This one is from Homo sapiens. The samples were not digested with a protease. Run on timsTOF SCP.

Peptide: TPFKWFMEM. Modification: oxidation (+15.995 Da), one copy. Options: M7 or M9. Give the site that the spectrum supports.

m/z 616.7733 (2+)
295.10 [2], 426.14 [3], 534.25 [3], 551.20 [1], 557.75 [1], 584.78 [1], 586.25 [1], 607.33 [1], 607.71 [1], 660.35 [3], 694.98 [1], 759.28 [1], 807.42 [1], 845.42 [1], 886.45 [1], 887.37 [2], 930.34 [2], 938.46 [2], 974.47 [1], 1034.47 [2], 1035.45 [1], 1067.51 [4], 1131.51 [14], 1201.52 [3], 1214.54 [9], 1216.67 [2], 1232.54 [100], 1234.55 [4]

The modification is located at M9, i.e. TPFKWFMEM(ox). A modification at M9 accounts for b8 2+ at 534.25, b7 at 938.46 and b8 at 1067.51, whereas one at M7 does not.

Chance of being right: 90%
Marked peaks: y2 (295.10); y3 (426.14); y5 (759.28); y6 (887.37); y7 (1034.47); y8 (1131.51); b5 (660.35); b6 (807.42); b7 (938.46); b8 (1067.51); b8 2+ (534.25); y8-NH3 2+ (557.75); precursor-CH4SO 2+ (584.78); precursor (1232.54)